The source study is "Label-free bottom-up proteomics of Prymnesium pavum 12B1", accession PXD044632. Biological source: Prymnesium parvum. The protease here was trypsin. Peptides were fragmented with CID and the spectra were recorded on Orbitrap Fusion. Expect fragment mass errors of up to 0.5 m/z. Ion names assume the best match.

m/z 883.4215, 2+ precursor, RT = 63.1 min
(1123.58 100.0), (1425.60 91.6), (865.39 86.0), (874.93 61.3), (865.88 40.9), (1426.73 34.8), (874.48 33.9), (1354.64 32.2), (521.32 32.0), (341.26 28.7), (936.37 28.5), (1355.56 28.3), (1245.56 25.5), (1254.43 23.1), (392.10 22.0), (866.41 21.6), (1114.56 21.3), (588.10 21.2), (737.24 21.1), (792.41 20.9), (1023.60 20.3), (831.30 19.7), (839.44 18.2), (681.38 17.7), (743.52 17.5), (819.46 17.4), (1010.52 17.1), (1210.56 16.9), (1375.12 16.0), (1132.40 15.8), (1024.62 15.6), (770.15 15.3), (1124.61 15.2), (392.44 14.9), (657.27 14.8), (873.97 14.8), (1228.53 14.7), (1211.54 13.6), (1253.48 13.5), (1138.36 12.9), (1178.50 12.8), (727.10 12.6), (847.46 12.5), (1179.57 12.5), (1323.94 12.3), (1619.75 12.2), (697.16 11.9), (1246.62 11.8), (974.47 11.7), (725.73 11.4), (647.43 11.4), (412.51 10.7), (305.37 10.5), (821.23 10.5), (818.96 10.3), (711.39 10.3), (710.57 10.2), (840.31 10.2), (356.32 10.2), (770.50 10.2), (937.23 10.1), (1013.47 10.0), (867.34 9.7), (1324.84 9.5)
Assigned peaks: 305.37 y3, 392.10 y4, 521.32 y5, 792.41 y8, 936.37 y10, 1023.60 y11, 1138.36 y12, 1253.48 y13, 1354.64 y14, 1425.60 y15, 770.15 y16²⁺, 341.26 b3, 412.51 b4, 743.52 b7, 974.47 b10, 1132.40 b12, 1245.56 b13, 1619.75 b17, 1114.56 b12-H2O, 1228.53 b13-NH3, 874.48 precursor-H2O²⁺, 937.23 y10 M+1, 1024.62 y11 M+1, 1246.62 b13 M+1, 1355.56 y14 M+1, 1426.73 y15 M+1
Match: NLIATS(fo)DSGSSAIESGTK
How sure: fairly high, 85%
Calculated mass: 1764.8378 Da; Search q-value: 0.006; Protein match: Uncharacterized protein (AB1Y20_017967, A0AB34JM48); Residues whose order the peaks leave open: N1-L2, G9-S10, S11-A12, G16-T17